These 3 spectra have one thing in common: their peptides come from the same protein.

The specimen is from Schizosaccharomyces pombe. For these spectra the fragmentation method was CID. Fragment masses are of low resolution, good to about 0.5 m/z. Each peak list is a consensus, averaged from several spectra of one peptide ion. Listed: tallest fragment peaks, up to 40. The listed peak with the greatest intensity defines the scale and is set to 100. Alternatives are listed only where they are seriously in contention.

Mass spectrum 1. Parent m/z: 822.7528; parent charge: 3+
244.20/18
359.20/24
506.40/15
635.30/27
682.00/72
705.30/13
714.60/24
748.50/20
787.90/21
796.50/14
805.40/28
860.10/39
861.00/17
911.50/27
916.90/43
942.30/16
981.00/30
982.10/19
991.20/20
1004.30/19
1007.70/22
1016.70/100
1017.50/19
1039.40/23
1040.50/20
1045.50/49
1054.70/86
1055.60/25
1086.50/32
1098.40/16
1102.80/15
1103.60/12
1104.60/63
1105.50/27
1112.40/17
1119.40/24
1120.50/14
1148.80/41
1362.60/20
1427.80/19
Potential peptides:
* AVTYPDASDALPLIQYLEFDPK (0.99)
Annotated peaks: 1016.70: y18^2, 1054.70: b19^2, 682.00: y11^2, 1104.60: b11, 1045.50: b19-18^2, 916.90: b17^2, 1148.80: y20^2, 860.10: b16^2, 1086.50: b11-18, 981.00: b18^2, 805.40: b8, 911.50: y7, 635.30: y5, 1105.50: b11 M+1, 714.60: b14^2, 359.20: y3, 1039.40: y8, 1007.70: y18-18^2, 991.20: b10, 748.50: y6, 1362.60: y11, 1427.80: b14, 244.20: y2, 1112.40: b20^2, 1098.40: y19^2, 506.40: y4, 705.30: b14-18^2

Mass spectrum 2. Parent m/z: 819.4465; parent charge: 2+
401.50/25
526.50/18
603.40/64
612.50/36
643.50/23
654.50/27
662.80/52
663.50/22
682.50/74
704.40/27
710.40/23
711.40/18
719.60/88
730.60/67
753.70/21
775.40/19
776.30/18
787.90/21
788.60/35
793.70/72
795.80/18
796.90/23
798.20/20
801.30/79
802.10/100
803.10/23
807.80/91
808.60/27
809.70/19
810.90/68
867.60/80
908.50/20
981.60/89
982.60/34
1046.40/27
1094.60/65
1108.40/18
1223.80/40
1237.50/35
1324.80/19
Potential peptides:
* AEITELNHSLELLR (0.99)
Annotated peaks: 981.60: y8, 719.60: y12^2, 867.60: y7, 810.90: p-18^2, 730.60: y6, 1094.60: y9, 662.80: y11^2, 1223.80: y10, 612.50: y10^2, 1237.50: b11, 982.60: y8 M+1, 401.50: y3, 643.50: y5, 908.50: b8, 1324.80: y11, 526.50: b5-18, 1108.40: b10

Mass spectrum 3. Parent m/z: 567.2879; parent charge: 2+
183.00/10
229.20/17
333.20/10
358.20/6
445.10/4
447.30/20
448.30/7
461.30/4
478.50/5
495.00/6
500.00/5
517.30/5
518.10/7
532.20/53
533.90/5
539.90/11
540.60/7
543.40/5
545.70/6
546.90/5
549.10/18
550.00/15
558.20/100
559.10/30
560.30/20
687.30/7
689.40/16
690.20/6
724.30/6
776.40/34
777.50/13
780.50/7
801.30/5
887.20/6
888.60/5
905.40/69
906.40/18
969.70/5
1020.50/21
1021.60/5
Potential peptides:
* IDESELNSVK (0.99)
Annotated peaks: 558.20: p-18^2, 905.40: y8, 776.40: y7, 1020.50: y9, 560.30: y5, 447.30: y4, 906.40: y8 M+1, 229.20: b2 or y2-17, 689.40: y6, 777.50: y7 M+1, 333.20: y3, 687.30: b6, 448.30: y4 M+1, 358.20: b3, 1021.60: y9 M+1, 801.30: b7, 543.40: y5-17, 445.10: b4

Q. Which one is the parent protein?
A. Structural maintenance of chromosomes protein 3 (psm3, O42649).

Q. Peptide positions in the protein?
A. AEITELNHSLELLR (272-285), AVTYPDASDALPLIQYLEFDPK (588-609), IDESELNSVK (842-851).

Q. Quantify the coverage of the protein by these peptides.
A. That is 46 of 1194 residues, so 4%.